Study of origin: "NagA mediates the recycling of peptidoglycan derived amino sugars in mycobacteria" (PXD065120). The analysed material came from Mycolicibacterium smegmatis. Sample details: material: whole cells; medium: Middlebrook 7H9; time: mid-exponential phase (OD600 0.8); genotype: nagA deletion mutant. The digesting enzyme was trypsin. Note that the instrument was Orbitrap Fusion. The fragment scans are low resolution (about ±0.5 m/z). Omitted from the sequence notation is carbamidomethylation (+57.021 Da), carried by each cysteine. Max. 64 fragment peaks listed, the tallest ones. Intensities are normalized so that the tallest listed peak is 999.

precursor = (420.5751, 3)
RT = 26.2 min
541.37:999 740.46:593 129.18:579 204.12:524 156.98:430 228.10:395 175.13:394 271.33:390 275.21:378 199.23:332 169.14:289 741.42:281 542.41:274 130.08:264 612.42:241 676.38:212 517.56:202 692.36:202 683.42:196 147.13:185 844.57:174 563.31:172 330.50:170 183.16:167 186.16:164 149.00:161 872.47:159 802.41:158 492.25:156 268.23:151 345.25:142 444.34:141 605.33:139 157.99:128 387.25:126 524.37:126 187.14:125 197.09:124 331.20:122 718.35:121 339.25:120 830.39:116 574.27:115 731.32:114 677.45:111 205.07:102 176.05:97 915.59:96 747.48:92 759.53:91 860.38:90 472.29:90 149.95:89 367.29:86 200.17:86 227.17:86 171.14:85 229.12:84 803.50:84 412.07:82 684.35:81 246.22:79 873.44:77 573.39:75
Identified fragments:
y1 147.13
y2 204.12
y3 275.21
y10^2 517.56
b2 227.17
b6 718.35
y1-H2O 129.18
y2-H2O 186.16
a2 199.23
Candidates:
1. IIYRGDAPVAGK, very high, 99%
Chemical formula: C57H94N16O16
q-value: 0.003
Source protein: phosphoenolpyruvate--glycerone phosphotransferase (MSMEI_2075, I7G5S2)